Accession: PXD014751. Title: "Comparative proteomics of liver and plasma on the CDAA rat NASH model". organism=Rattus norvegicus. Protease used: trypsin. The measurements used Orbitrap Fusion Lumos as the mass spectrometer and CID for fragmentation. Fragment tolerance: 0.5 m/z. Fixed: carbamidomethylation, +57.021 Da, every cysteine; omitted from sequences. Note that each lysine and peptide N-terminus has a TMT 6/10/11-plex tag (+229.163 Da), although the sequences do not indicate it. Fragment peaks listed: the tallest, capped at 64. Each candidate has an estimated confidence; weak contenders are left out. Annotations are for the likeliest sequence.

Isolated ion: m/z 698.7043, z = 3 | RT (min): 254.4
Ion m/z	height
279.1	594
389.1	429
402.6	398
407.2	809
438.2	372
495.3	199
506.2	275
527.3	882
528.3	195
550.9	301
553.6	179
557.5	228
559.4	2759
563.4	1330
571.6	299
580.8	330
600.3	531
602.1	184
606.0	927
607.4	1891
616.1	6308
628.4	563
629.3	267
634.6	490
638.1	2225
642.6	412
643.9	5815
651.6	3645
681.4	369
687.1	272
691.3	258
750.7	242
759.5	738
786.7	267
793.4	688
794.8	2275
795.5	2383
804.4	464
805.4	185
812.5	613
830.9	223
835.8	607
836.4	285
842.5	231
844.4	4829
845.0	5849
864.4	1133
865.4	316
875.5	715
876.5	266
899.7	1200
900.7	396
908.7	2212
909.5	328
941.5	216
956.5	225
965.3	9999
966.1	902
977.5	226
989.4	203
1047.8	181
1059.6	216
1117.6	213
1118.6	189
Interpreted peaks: 279.1: y2 +IF, 407.2: y3 +Q, 506.2: y4 +V, 793.4: y7 +TDA, 864.4: y8 +A, 977.5: y9 +L, 691.3: b5, 804.4: b6 +I, 875.5: b7 +A, 989.4: b8 +N, 1117.6: b9 +Q, 559.4: b9²⁺, 616.1: b10²⁺ +L, 651.6: b11²⁺ +A, 759.5: b13²⁺ +TD, 794.8: b14²⁺ +A, 844.4: b15²⁺ +V, 908.7: b16²⁺ +Q, 965.3: b17²⁺ +I, 389.1: y3-H2O, 805.4: b6 iso1, 865.4: y8 iso1, 876.5: b7 iso1, 1118.6: b9 iso1
Proposed sequence: AFAGDIANQLATDAVQIF
Estimated confidence: 90%
PTMs: only the fixed ones
Chemical formula: C92[13C]4H149N22[15N]O29
Precursor error: -4.1 ppm
Bonds covered: 12 of 17
Organism: Rattus norvegicus
Neutral mass: 2093.091 Da
Peptide ends: one end was not made by the enzyme